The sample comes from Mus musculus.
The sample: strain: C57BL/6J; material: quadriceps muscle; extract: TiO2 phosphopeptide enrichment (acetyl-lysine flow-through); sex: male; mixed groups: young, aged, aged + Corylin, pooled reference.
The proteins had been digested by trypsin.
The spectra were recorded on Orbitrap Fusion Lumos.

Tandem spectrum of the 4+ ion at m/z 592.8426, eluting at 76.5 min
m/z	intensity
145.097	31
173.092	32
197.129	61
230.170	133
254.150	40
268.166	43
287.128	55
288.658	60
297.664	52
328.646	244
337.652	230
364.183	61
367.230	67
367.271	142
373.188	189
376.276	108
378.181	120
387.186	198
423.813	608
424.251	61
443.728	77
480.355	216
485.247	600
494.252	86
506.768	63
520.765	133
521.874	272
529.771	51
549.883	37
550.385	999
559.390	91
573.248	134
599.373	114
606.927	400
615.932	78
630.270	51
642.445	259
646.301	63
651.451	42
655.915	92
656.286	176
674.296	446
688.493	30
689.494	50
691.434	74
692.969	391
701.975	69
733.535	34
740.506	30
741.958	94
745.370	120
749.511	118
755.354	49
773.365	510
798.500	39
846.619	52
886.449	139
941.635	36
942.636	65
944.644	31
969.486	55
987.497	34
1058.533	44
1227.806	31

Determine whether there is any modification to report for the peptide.
Yes, it has a TMT 6/10/11-plex tag on the N-terminus, methylthio (MMTS) blocking on C3, phosphorylation on T11, a TMT 6/10/11-plex tag on K14 and a TMT 6/10/11-plex tag on K15.

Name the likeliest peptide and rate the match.
(+229.16)-HGC(+45.99)TVLTALGT(+79.97)ILK(+229.16)K(+229.16)
P(correct): 99%

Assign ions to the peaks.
{"y6-98(2+)": 550.385, "y3(2+)": 423.813, "b7-18(2+)": 485.247, "b5": 773.365, "b4": 674.296, "y7-98(2+)": 606.927, "y9-98(2+)": 692.969, "y5-98(2+)": 521.874, "y8-98(2+)": 642.445, "b4-18(2+)": 328.646, "b4(2+)": 337.652, "y4(2+)": 480.355, "b5(2+)": 387.186, "b4-18": 656.286, "y2(2+)": 367.271, "b6": 886.449, "b3": 573.248, "whole tag": 230.170, "b8-18(2+)": 520.765, "b5-18(2+)": 378.181, "a5": 745.370, "y10-98(2+)": 749.511, "y6(2+)": 599.373, "y1": 376.276, "y9(2+)": 741.958, "y7(2+)": 655.915, "b7(2+)": 494.252, "b6(2+)": 443.728, "y8(2+)": 691.434, "b1": 367.230, "a4": 646.301, "b2": 424.251, "b3(2+)": 287.128, "b7-18": 969.486, "y3": 846.619, "b8(2+)": 529.771, "b5-18": 755.354, "b8": 1058.533, "y10(2+)": 798.500, "y2": 733.535, "b7": 987.497, "int(TA)": 173.092, "int(TA-28)": 145.097}